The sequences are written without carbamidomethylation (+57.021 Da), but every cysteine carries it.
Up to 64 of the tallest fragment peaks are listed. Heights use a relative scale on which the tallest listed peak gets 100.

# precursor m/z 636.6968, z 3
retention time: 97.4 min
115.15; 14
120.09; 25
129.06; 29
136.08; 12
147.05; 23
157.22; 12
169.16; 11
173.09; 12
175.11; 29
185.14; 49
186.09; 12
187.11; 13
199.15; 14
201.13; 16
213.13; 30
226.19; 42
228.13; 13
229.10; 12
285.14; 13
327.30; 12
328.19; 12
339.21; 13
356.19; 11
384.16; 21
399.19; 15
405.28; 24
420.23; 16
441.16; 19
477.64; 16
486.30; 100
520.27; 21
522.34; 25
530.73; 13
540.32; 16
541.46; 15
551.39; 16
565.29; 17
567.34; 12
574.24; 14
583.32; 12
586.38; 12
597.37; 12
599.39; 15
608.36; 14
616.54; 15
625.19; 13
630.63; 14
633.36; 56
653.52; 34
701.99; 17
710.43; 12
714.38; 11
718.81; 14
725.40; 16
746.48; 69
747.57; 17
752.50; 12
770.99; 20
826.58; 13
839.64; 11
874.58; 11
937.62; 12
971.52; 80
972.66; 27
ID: IVIGGGVGVGQPQLLDMVR
Posterior probability: 99%
Modifications: none | Precursor error: +1.2 ppm | Share of listed intensity explained: 43% | Bond coverage: 10 of 18 | Protein match: fructokinase (N4G62_02125, A0ABU5LLL9) | Order not shown by the fragments: I1-V2, I3-G8, G10-Q11, M17-V18
Fragment matches: 175.11 is y1+; 185.14 is a2+; 213.13 is b2+; 405.28 is y3+; 486.30 is y8++; 520.27 is y4+; 633.36 is y5+; 653.52 is b8+; 746.48 is y6+; 747.57 is y6+ isotope; 752.50 is b9+; 874.58 is y7+; 937.62 is b11+; 971.52 is y8+; 972.66 is y8+ isotope

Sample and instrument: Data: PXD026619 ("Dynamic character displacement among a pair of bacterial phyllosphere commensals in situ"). Species in the dataset: Rhizobium sp. Leaf68 and Sphingomonas sp. Leaf257. The proteins were cleaved with trypsin. Spectra were recorded on Orbitrap Fusion using HCD fragmentation. Low-resolution MS/MS; allow 0.5 m/z on fragment masses.